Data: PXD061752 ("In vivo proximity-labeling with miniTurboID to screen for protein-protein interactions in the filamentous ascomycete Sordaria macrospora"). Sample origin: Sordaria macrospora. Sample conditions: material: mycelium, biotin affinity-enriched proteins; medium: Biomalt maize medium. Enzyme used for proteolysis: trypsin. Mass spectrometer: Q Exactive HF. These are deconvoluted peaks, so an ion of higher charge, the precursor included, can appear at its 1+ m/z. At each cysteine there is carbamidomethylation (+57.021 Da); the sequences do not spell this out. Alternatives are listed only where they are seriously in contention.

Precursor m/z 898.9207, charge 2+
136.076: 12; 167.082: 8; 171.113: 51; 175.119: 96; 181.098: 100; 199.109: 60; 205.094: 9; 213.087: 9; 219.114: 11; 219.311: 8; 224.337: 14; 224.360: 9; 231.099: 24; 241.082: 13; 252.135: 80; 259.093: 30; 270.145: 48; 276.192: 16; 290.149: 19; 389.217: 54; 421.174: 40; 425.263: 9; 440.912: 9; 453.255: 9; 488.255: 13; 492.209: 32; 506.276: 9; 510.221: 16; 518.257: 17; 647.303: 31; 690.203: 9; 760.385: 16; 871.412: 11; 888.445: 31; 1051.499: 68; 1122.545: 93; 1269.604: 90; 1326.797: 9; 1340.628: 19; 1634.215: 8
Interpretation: EEPTAFAYQLEEVDR [0.99]
Mods: none
Formula: C79H117N19O29
Theoretical neutral mass: 1795.8265 Da
Precursor mass error: +0.2 ppm
Bond coverage: 12 of 14
Protein: Uncharacterized protein (SMACR_01233, A0A8S8ZNB2)
Protein positions: 43-57
Protein's organism: Sordaria macrospora
Residues whose order the peaks leave open: P3-T4
Assignments: 181.098 [int PT-H2O], 175.119 [y1], 1122.545 [y9], 1269.604 [y10], 252.135 [int PTA-H2O], 1051.499 [y8], 199.109 [int PT], 389.217 [y3], 171.113 [int PT-CO], 270.145 [int PTA], 888.445 [y7], 647.303 [y5], 259.093 [b2], 231.099 [a2], 290.149 [y2], 1340.628 [y11], 518.257 [y4], 760.385 [y6], 510.221 [b5-H2O], 241.082 [b2-H2O], 488.255 [int PTAFA], 136.076 [imm Y], 219.114 [int AF], 871.412 [y7-NH3]